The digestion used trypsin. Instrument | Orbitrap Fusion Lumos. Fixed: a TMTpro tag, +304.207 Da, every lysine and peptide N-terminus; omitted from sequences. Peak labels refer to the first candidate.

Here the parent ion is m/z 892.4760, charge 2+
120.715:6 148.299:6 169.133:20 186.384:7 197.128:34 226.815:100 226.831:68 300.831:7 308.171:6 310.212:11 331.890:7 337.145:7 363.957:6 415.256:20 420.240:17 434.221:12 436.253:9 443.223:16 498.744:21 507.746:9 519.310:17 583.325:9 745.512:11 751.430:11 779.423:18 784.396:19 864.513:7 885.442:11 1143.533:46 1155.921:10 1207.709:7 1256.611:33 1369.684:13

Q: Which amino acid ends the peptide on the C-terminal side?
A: S (serine).

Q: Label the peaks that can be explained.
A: 310.212 internal-LPV | 415.256 y4 | 436.253 b1 | 583.325 b2 | 784.396 b4 | 885.442 b5 | 1143.533 b7 | 1256.611 b8 | 1369.684 b9

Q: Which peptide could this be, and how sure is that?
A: MFSNTEELLPVIS
Reliability: firm
Next best: none close

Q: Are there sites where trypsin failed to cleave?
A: There are none.

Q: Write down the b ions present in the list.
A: b1, b2, b4, b5, b7, b8 and b9.

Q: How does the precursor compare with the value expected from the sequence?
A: -1.3 ppm, based on a calculated m/z of 892.4772.

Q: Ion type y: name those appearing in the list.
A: y4.